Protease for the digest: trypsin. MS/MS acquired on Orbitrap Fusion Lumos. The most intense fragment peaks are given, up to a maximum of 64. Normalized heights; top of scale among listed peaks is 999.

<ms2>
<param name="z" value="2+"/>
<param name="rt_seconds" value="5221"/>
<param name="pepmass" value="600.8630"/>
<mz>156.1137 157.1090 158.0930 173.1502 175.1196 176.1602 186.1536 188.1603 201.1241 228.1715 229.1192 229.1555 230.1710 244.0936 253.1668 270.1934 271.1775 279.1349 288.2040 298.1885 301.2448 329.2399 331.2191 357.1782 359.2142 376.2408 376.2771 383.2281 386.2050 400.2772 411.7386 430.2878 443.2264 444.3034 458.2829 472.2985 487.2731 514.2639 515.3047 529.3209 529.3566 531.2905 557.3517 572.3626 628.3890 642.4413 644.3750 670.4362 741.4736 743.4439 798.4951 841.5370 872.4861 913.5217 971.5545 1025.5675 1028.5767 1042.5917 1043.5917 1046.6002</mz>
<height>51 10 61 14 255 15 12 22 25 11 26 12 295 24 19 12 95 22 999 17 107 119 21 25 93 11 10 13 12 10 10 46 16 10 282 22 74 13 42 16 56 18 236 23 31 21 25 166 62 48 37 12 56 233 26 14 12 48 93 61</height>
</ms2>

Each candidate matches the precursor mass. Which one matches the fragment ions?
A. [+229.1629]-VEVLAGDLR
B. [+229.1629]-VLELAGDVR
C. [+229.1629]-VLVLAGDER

A. Per candidate, the matched b and y ions number 13 for A, 3 for B and 3 for C.

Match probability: 99%
Fragment assignments:
| m/z | ion |
|---|---|
| 157.1090 | y1-H2O |
| 158.0930 | y1-NH3 |
| 175.1196 | y1 |
| 201.1241 | internal EV-CO |
| 229.1192 | internal EV |
| 230.1710 | cleaved tag |
| 244.0936 | internal AGD |
| 270.1934 | y2-H2O |
| 271.1775 | y2-NH3 |
| 288.2040 | y2 |
| 301.2448 | a1 |
| 329.2399 | b1 |
| 357.1782 | internal LAGD |
| 386.2050 | y3-NH3 |
| 430.2878 | a2 |
| 443.2264 | y4-NH3 |
| 458.2829 | b2 |
| 514.2639 | y5-NH3 |
| 529.3566 | a3 |
| 531.2905 | y5 |
| 557.3517 | b3 |
| 642.4413 | a4 |
| 644.3750 | y6 |
| 670.4362 | b4 |
| 741.4736 | b5 |
| 743.4439 | y7 |
| 798.4951 | b6 |
| 872.4861 | y8 |
| 913.5217 | b7 |